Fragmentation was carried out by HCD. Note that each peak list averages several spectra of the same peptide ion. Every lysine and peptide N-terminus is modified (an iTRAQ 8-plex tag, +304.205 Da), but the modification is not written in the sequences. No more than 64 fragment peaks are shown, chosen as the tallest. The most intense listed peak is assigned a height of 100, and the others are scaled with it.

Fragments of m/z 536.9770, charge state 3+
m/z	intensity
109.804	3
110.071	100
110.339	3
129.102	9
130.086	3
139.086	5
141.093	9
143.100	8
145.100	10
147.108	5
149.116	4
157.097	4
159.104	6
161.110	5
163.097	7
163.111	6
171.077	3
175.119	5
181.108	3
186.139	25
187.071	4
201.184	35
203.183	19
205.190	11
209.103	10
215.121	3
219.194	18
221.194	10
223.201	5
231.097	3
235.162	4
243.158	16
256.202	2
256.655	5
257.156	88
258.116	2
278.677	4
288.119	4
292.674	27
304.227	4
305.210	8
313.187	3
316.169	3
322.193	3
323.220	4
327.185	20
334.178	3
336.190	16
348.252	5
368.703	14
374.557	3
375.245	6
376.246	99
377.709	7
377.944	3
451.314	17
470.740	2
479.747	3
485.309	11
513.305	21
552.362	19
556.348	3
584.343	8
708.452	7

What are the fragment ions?
imm. H	110.071
int. GV-CO	129.102
int. GV	157.097
int. HA-CO	181.108
int. EG	187.071
int. HA	209.103
int. TE	231.097
b2++	257.156
int. TEG	288.119
b3++	292.674
tag ion	305.210
b4-H2O++	327.185
b4++	336.190
a1	348.252
b1	376.246
b5-H2O++	377.709
y1	451.314
b7-H2O++	470.740
b7++	479.747
a2	485.309
b2	513.305
y2	552.362
a3	556.348
b3	584.343
y4	708.452

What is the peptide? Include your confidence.
AHASTEGVTK
Estimated probability: 99%

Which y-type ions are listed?
y1, y2 and y4.

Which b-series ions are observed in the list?
b1, b2, b3, b4 and b7.

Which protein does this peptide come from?
Phosphoglycerate kinase 1, chloroplastic (PGK1, Q9LD57), residues 231 to 240 (shared; other genes: 1).

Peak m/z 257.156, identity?
Peak at m/z 257.156, assigned b2++: the first 2 residues (AH), charge 2+.